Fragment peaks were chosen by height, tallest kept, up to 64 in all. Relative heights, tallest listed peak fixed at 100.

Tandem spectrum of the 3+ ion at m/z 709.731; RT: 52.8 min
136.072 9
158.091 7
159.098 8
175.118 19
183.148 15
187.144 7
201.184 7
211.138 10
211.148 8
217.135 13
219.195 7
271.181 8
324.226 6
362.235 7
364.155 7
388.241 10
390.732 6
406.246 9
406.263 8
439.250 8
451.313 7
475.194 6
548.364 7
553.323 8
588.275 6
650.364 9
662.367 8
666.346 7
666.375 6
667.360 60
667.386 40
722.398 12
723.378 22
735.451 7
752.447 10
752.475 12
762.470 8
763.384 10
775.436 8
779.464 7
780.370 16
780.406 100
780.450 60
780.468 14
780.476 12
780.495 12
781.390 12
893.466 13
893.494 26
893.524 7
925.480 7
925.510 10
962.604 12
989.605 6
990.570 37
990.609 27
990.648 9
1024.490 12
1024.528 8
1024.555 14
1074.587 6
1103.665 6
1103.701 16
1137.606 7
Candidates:
1) [iTRAQ8plex]-TFNLPLLMLGGGGYTIR - 99%
Modifications: an iTRAQ 8-plex tag on the N-terminus | Cleavages seen: 11 of 16 | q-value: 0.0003
Fragment annotation:
- y1-NH3, 158.091
- y1, 175.118
- y2-NH3, 271.181
- int LPL, 324.226
- b1, 406.263
- b2, 553.323
- y6, 666.346
- b3, 667.360
- y14-NH3^2, 722.398
- y7, 723.378
- y8-NH3, 763.384
- y8, 780.406
- b4, 780.450
- y9, 893.494
- b6, 990.609
- y10, 1024.528
- b7, 1103.665
- y11, 1137.606

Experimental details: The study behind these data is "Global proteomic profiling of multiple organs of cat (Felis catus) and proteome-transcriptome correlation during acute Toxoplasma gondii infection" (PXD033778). Source organism: Felis catus. Tissue lysed in urea/thiourea, trypsin digestion, 8-plex iTRAQ labelling, SCX into 20 fractions, nanoLC on C18, TripleTOF 5600 data-dependent acquisition. Recorded for this sample: time: 7 days post-infection. Cleavage enzyme: trypsin. Mass spectrometer: TripleTOF 5600.